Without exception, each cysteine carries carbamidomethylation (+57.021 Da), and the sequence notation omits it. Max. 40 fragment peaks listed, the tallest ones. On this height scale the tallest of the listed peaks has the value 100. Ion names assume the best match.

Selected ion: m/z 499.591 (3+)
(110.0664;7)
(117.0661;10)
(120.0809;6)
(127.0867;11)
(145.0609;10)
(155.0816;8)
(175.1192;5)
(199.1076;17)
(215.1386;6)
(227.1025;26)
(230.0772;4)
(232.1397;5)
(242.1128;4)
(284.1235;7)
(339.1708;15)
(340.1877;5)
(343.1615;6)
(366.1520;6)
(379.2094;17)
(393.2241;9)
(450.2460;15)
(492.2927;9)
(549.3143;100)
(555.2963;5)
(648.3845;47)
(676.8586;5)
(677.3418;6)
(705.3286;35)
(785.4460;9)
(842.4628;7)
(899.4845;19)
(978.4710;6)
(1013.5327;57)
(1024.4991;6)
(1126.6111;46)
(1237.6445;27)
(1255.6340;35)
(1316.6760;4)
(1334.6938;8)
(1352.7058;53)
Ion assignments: 175.12: y1; 232.14: y2; 379.21: y3; 492.29: y4; 549.31: y5; 648.38: y6; 785.45: y7; 393.22: y7(2+); 842.46: y8; 899.48: y9; 450.25: y9(2+); 1013.53: y10; 1126.61: y11; 1352.71: y13; 676.86: y13(2+); 145.06: b2; 242.11: b3; 555.30: y11-NH3(2+); 1237.64: y12-H2O; 1334.69: y13-H2O; 117.07: a2; 127.09: int. GP-CO; 155.08: int. GP; 199.11: int. PE-CO; 227.10: int. PE; 284.12: int. GPE; 340.19: int. PEL; 366.15: int. NGGH; 120.08: imm. F
Call: SGPELNGGHVGIFGR - secure, 99%
Chemical formula: C65H101N21O20
Calculated mass: 1495.7532 Da
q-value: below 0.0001
Protein match: Amidase domain-containing protein (SMACR_06652, A0A8S8ZT50)
Residues: 226-240
Termini: one end was not made by the enzyme

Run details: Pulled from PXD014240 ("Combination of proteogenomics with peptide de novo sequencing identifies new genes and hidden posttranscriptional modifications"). Source organism: Sordaria macrospora. Sample details: strain: R19027 (wild type); genotype: wild type; genome: PRJNA391581; material: mycelium; time: 7 days; medium: BMM liquid medium; method: trypsin digestion, pH 8. Proteins were digested with trypsin.